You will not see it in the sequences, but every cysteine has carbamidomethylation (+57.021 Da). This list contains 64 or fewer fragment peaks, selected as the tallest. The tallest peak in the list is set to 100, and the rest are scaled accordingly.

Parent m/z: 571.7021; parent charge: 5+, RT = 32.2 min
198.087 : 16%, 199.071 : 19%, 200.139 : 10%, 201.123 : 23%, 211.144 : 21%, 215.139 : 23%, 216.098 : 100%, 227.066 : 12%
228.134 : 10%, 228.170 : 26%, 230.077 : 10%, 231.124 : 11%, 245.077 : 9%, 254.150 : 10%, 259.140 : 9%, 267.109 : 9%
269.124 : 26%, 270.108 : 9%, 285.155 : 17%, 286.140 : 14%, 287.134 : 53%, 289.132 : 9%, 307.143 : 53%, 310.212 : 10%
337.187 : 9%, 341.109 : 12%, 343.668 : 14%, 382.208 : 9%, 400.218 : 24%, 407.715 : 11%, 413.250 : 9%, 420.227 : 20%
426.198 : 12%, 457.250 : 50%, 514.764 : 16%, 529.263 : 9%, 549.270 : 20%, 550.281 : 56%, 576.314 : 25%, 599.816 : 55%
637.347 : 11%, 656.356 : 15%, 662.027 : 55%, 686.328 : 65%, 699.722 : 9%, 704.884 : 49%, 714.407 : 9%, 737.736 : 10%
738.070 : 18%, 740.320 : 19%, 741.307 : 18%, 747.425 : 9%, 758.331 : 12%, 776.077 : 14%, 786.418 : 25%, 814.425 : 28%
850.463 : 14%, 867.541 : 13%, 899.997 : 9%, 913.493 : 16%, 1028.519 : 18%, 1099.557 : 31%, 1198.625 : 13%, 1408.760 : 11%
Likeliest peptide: NTAIEDGGIGQVKYPLVADVKHEICK
Confidence: almost certain
Formula: C125H204N34O40S
Monoisotopic mass: 2853.4695 Da
Error: +1.6 ppm
Matched intensity: 88%
Organism: Aliivibrio salmonicida
What each peak is:
  198.087 b2-H2O
  199.071 b2-NH3
  200.139 int QV-CO
  211.144 int PL
  216.098 b2
  227.066 int ED-H2O
  228.134 int QV
  228.170 int VK
  230.077 int DGG
  245.077 int ED
  259.140 a3
  267.109 int HE
  269.124 b3-H2O
  270.108 b3-NH3
  285.155 int GQV
  286.140 int VAD
  287.134 b3
  289.132 y2-H2O
  307.143 y2
  310.212 int PLV
  343.668 y5^2
  382.208 b4-H2O
  400.218 b4
  407.715 y6^2
  413.250 int GQVK
  420.227 y3
  457.250 y7^2
  514.764 y8^2
  529.263 b5
  549.270 y4
  550.281 y9^2
  599.816 y10^2
  656.356 y11^2
  662.027 y17^3
  686.328 y5
  699.722 y18^3
  704.884 y12^2
  737.736 y20^3
  738.070 y20^3 M+1
  740.320 b8-H2O
  741.307 b8-NH3
  758.331 b8
  776.077 y21^3
  786.418 y13^2
  814.425 y6
  850.463 y14^2
  899.997 y15^2
  913.493 y7
  1028.519 y8
  1099.557 y9
  1198.625 y10
  1408.760 y12

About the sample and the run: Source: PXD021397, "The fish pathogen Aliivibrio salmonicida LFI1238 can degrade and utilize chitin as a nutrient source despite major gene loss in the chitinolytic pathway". Species of origin: Aliivibrio salmonicida LFI1238. Conditions of this sample: strain: LFI1238; medium: minimal medium with 1% beta-chitin as sole carbon source; time: mid-exponential phase. For digestion, trypsin was used. Data were collected with HCD fragmentation on Q Exactive.